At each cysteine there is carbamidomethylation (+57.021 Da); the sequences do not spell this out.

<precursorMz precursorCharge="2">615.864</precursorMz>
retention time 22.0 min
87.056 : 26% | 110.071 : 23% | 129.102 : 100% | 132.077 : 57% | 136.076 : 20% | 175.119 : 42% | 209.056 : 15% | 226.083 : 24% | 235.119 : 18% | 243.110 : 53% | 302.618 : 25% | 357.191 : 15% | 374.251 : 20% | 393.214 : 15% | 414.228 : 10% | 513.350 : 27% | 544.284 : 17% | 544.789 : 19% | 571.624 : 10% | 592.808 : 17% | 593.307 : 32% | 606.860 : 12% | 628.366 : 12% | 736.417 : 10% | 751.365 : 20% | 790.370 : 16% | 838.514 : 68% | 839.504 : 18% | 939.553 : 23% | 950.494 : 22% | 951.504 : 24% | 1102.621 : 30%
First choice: KYTPLDLRPK (0.99)
Modified residues: none
Chemical formula: C57H95N15O15
Explained intensity: 37%
Cleavages seen: 5 of 9
Neutral mass: 1229.713 Da
Stretches of unproven order: P4-L5, L7-K10
Annotated peaks:
129.102 → y1-18
838.514 → y7
1102.621 → y9
513.350 → y4
939.553 → y8
136.076 → immonium Y
393.214 → b3
606.860 → precursor-18^2+
628.366 → y5

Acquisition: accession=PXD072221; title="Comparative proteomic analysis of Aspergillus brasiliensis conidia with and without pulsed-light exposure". Sample from Aspergillus brasiliensis CBS 101740. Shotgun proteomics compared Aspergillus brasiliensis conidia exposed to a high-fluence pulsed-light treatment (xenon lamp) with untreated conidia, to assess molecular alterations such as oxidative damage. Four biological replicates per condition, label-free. Sample conditions: strain: CBS 101740; material: conidia; treatment: pulsed light; dose: 1.24 J/cm2. The peptides come from proteins digested with trypsin. Which instrument? Q Exactive HF.